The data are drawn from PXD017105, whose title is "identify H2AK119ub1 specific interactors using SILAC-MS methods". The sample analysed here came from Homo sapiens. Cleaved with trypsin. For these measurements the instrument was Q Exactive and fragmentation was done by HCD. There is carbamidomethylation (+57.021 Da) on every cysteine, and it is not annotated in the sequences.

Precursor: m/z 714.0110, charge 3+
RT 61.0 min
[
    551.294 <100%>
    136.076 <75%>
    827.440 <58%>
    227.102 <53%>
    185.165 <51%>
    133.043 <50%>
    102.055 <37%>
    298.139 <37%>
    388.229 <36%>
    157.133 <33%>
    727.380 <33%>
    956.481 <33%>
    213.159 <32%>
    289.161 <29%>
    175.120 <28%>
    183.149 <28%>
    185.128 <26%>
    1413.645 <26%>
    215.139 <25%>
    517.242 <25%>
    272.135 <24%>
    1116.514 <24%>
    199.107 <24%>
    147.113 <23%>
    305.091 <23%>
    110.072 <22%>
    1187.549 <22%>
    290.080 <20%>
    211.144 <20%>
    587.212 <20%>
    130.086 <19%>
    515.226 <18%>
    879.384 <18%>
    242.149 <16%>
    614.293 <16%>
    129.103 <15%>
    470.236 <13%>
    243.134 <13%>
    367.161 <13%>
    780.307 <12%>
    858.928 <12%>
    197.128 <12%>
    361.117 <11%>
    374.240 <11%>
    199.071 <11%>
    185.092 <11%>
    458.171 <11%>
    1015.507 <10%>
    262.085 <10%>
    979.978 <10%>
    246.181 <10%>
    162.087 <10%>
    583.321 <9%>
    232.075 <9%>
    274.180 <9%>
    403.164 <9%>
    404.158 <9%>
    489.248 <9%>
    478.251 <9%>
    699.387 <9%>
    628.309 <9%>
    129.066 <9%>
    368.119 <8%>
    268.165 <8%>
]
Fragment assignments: imm. E at 102.055 | imm. C(cam) at 133.043 | imm. Y at 136.076 | y1+ at 175.120 | internal PL-CO at 183.149 | a2+ at 185.165 | internal PE-CO at 199.107 | internal PL at 211.144 | b2+ at 213.159 | internal EL-CO at 215.139 | internal PE at 227.102 | internal AC at 232.075 | internal EL at 243.134 | internal CE-CO at 262.085 | y2-NH3+ at 272.135 | y2+ at 289.161 | internal CE at 290.080 | internal PEA at 298.139 | internal SGC at 305.091 | internal EAC at 361.117 | y3+ at 388.229 | internal CEL at 403.164 | internal VSGC at 404.158 | internal PEAC at 458.171 | y7-NH3++ at 470.236 | a5+ at 489.248 | b5+ at 517.242 | y4+ at 551.294 | internal PEACE at 587.212 | b6+ at 614.293 | a7+ at 699.387 | b7+ at 727.380 | y6+ at 827.440 | y7+ at 956.481 | y8+ at 1116.514 | y9+ at 1187.549 | y11+ at 1413.645
Top hit: IVSGCPLPEACELYYVNR
How sure: 0.99
Other candidates: none close
Modifications: only the fixed ones; Theoretical neutral mass: 2139.0129 Da; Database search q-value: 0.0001; Taxon: Homo sapiens; Precursor neutral mass: 2139.011 Da; Order not shown by the fragments: I1-V2, S3-C5, P8-E9, L13-Y14